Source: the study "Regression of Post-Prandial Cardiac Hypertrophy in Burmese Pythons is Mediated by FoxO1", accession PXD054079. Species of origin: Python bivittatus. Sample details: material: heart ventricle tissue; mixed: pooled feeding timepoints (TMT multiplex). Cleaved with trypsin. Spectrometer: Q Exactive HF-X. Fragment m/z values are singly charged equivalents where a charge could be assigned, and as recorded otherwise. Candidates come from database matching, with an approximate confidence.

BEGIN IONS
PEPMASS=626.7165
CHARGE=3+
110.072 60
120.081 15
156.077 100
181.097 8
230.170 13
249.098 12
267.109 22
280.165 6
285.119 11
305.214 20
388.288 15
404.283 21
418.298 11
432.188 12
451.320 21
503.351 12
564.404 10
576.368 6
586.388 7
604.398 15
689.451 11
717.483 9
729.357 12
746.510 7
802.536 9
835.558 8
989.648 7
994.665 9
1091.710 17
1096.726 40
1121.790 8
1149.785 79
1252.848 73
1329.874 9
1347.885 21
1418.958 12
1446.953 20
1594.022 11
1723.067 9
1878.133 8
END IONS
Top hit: [TMTpro]-VVTLK[TMTpro]PTVFEH
ID confidence: confident
Other possibilities: n/a
Modifications: a TMTpro tag on the N-terminus and a TMTpro tag on K5
Elemental formula: C76[13C]14H146N16[15N]4O22
Calculated monoisotopic mass: 1877.1272 Da
Explained intensity: 64%
Backbone bonds with an ion: 9 of 10
From protein: Titin (TTN, A0A9F5I8Y1)
Protein positions: 28978-28988
Observed mass: 1877.128 Da
Cleavage: one end was not made by the enzyme
Order not shown by the fragments: P6-T7
Matched peaks: 156.077 [y1]; 1149.785 [b5]; 110.072 [imm. H]; 267.109 [y2-H2O]; 404.283 [b1]; 1347.885 [b7]; 1446.953 [b8]; 305.214 [whole tag]; 604.398 [b3]; 120.081 [imm. F]; 729.357 [y6]; 432.188 [y3]; 1418.958 [a8]; 503.351 [b2]; 285.119 [y2]; 1594.022 [b9]; 717.483 [b4]; 1329.874 [b7-H2O]; 1723.067 [b10]; 1878.133 [parent]; 1121.790 [a5]; 586.388 [b3-H2O]; 746.510 [VTLK[TMTpro] internal]